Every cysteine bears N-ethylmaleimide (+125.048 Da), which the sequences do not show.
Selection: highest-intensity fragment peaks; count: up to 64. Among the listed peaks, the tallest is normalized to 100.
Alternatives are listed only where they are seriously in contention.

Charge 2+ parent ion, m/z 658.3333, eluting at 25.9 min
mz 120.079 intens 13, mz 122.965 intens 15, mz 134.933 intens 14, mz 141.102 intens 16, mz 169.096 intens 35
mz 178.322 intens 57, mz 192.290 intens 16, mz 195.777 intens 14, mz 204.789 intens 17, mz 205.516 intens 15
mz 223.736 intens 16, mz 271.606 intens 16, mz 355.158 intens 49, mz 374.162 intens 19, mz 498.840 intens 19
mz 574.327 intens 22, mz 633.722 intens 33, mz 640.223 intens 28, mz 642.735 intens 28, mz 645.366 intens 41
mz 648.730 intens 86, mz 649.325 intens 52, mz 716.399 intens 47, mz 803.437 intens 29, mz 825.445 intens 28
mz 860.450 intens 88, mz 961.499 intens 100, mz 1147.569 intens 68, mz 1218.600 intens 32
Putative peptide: PAGETGSAAAAVASR
Match confidence: firm
Could also be: none
PTMs: none | Monoisotopic mass: 1314.6528 Da | Mass error: -0.6 ppm | Explained intensity: 57% | Backbone bonds with an ion: 8 of 14 | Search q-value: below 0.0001 | Source protein: Uncharacterized protein (AAT19DRAFT_9779, A0A2T0A0Y8) | Residues: 20-34 | Taxon: Rhodotorula toruloides | Neutral mass: 1314.652 Da | Order not shown by the fragments: G3-E4, A10-R15
Peak assignments:
mz 120.079 intens 13 (?), mz 122.965 intens 15 (?), mz 134.933 intens 14 (?), mz 141.102 intens 16 (a2+), mz 169.096 intens 35 (b2+)
mz 178.322 intens 57 (?), mz 192.290 intens 16 (?), mz 195.777 intens 14 (?), mz 204.789 intens 17 (?), mz 205.516 intens 15 (?)
mz 223.736 intens 16 (?), mz 271.606 intens 16 (?), mz 355.158 intens 49 (b4+), mz 374.162 intens 19 (?), mz 498.840 intens 19 (?)
mz 574.327 intens 22 (y6+), mz 633.722 intens 33 (?), mz 640.223 intens 28 (?), mz 642.735 intens 28 (?), mz 645.366 intens 41 (y7+)
mz 648.730 intens 86 (?), mz 649.325 intens 52 (prec-H2O++), mz 716.399 intens 47 (y8+), mz 803.437 intens 29 (y9+), mz 825.445 intens 28 (?)
mz 860.450 intens 88 (y10+), mz 961.499 intens 100 (y11+), mz 1147.569 intens 68 (y13+), mz 1218.600 intens 32 (y14+)

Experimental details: The study covers Yarrowia lipolytica and Rhodotorula toruloides. The digest was prepared with trypsin. Fragmented by HCD.